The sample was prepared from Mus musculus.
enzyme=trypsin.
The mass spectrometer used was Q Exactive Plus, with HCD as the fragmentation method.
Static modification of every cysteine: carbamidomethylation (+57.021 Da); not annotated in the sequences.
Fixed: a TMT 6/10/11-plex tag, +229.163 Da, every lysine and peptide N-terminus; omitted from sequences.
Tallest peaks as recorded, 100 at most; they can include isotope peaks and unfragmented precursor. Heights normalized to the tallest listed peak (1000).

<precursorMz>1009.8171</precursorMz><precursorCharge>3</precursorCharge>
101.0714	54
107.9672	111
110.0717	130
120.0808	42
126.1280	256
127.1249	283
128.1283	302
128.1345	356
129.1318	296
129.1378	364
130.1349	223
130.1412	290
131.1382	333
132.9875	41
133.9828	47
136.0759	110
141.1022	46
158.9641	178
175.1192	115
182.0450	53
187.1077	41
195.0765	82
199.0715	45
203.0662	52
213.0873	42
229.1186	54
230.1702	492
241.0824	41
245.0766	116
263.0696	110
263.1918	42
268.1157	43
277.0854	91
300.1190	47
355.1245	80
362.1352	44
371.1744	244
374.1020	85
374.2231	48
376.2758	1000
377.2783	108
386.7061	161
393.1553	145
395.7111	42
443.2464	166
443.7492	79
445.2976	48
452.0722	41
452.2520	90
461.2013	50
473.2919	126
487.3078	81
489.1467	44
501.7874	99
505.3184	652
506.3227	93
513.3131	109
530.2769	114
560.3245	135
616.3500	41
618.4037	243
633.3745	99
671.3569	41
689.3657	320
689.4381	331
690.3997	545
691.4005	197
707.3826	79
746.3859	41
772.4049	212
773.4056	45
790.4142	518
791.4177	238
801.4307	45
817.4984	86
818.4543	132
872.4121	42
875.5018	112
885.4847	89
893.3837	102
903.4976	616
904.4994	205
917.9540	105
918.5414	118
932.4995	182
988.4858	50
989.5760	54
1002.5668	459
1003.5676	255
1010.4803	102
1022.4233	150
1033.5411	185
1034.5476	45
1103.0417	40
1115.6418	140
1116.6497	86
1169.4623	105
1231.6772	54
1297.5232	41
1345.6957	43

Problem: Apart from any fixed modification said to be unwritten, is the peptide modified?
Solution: Yes, modified as follows: oxidation on M15.

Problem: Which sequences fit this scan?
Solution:
#1 GSVSETIVIDDEEDM[+15.9949]ETNQGQEK	0.99

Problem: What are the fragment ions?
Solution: imm(Q) (101.07), tag reporter (126.13), tag reporter (127.12), tag reporter (128.13), tag reporter (128.13), tag reporter (129.13), tag reporter (129.14), tag reporter (130.13), tag reporter (130.14), tag reporter (131.14), int. SV (187.11), int. ID (229.12), tag ion (230.17), int. DE (245.08), int. DM[+15.9949] (263.07), int. M[+15.9949]E (277.09), b2 (374.22), y1 (376.28), y1 13C (377.28), int. ETIV (443.25), a3 (445.30), b3 (473.29), y2-H2O (487.31), int. DDEE (489.15), y2 (505.32), y2 13C (506.32), b4 (560.32), y3-NH3 (616.35), y3 (633.37), b5-H2O (671.36), b5 (689.37), y4 (690.40), y4 13C (691.40), b6-H2O (772.40), b6-H2O 13C (773.41), b6 (790.41), b6 13C (791.42), y5-NH3 (801.43), y5 (818.45), a7 (875.50), b7-H2O (885.48), b7 (903.50), b7 13C (904.50), y6 (932.50), prec-CH4SO+++ (988.49), b8 (1002.57), b8 13C (1003.57), y7 (1033.54), y7 13C (1034.55), b9 (1115.64), b9 13C (1116.65), b11 (1345.70)

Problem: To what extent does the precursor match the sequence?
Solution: The mass error is +0.5 ppm, as the calculated m/z is 1009.8166.